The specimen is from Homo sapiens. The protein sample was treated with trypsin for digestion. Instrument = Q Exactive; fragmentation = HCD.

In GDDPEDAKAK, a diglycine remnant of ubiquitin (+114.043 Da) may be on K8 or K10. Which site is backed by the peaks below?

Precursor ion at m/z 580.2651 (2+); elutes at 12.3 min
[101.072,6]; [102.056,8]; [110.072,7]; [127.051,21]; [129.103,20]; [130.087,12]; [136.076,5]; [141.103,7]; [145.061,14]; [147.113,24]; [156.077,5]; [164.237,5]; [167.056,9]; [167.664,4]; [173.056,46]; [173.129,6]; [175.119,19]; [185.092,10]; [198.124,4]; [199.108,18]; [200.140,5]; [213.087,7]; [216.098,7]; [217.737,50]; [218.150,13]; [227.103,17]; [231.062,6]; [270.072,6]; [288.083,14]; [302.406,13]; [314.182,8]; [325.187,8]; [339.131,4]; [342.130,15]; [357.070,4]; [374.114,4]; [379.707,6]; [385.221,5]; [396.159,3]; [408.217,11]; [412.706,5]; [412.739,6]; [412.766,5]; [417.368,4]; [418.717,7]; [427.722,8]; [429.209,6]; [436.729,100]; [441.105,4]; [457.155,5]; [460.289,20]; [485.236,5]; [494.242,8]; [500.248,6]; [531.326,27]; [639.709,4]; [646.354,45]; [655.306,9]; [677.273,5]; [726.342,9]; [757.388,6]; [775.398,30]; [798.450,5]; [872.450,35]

So it is K8: GDDPEDAK(gg)AK. y1 at 147.113 and y2 at 218.150 can be matched with the modification on K8, but not with it on K10.

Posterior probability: 0.99
Fragment assignments:
102.06,Imm-E
129.10,y1-H2O
130.09,y1-NH3
145.06,a2
147.11,y1
173.06,b2
185.09,DP-CO internal
199.11,PE-CO internal
200.14,y2-H2O
213.09,DP internal
218.15,y2
227.10,PE internal
231.06,DD internal
270.07,b3-H2O
288.08,b3
314.18,AK(gg) internal
342.13,DPE internal
385.22,AK(gg)A internal
427.72,y7-H2O++
429.21,DAK(gg) internal
436.73,y7++
457.16,DDPE internal
460.29,y3
485.24,y8-H2O++
494.24,y8++
500.25,DAK(gg)A internal
531.33,y4
646.35,y5
655.31,PEDAK(gg) internal
726.34,PEDAK(gg)A internal
757.39,y6-H2O
775.40,y6
872.45,y7